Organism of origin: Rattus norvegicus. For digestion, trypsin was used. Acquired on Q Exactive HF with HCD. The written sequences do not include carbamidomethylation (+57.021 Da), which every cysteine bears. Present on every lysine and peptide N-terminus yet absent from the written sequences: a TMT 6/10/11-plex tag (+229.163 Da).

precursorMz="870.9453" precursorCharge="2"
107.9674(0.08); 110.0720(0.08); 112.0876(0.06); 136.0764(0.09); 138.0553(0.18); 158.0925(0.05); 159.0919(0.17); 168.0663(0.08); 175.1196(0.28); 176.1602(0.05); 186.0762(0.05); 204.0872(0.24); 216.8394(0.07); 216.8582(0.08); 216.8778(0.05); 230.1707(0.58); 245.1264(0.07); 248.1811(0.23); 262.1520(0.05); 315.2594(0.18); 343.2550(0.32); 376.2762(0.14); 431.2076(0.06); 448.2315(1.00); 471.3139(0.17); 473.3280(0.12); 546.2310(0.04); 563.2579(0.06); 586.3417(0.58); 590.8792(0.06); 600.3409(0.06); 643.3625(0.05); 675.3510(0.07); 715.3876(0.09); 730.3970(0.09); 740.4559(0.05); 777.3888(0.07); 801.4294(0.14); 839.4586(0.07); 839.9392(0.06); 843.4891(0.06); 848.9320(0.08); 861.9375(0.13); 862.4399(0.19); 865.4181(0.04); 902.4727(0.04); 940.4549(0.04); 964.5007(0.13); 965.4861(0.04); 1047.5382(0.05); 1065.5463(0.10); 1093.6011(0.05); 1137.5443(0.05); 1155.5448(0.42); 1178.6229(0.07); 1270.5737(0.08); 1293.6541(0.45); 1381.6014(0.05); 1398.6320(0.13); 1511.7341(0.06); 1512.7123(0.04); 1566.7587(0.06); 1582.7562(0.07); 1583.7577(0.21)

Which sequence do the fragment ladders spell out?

The precursor has m/z 870.9453 and charge 2+, which gives a neutral mass of 1739.876 Da.

The y series goes from the C-terminus, and its starting value is water plus a proton (19.018):
y1 175.1196: +156.1018 = R
y2 262.1520: +87.0324 = S
y3 448.2315: +186.0795 = W
y4 563.2579: +115.0264 = D
y6 777.3888: +214.1309 = a gap (could be L/I + T, in either order)
y7 940.4549: +163.0661 = Y
y(n) 1155.5448: +215.0899 = a gap (could be N + T, or Q + S, in either order)
y(n) 1270.5737: +115.0289 = D
y(n) 1398.6320: +128.0583 = Q
From the last y ion up to MH+: 342.25 = L/I with the terminal +229.16

Starting from a proton (1.007), the b series reads from the N-terminus:
b1 343.2550: +342.2477 = L/I with the terminal +229.16
b2 471.3139: +128.0589 = Q
b3 586.3417: +115.0278 = D
b4 643.3625: +57.0208 = G
b5 730.3970: +87.0345 = S
b6 801.4294: +71.0324 = A
b7 964.5007: +163.0713 = Y
b8 1065.5463: +101.0456 = T
b9 1178.6229: +113.0766 = L/I
b10 1293.6541: +115.0312 = D
b12 1566.7587: +273.1046 = a gap (could be C(+57.02) + L/I, or S + W, in either order)
End of the b ladder to MH+ - H2O: 156.11 = R

LQDGSAYTIDWSR is the matched peptide, and its calculated mass is 1739.868 Da. Note that the steps do not separate L from I.

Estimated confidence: 99%
Fragment matches:
448.2315: y3
230.1707: tag ion
586.3417: b3
1293.6541: b10
1155.5448: y10
343.2550: b1
175.1196: y1
862.4399: parent-H2O++ iso1
315.2594: a1
159.0919: imm. W
471.3139: b2
801.4294: b6
1398.6320: y12
964.5007: b7
861.9375: parent-H2O++
1065.5463: b8
136.0764: imm. Y
730.3970: b5
1270.5737: y11
777.3888: y6
1178.6229: b9
245.1264: y2-NH3
431.2076: y3-NH3
1566.7587: b12
563.2579: y4
112.0876: imm. R-NH3
262.1520: y2
1047.5382: b8-H2O
643.3625: b4
158.0925: y1-NH3
1381.6014: y12-NH3
1137.5443: y10-H2O
940.4549: y7
546.2310: y4-NH3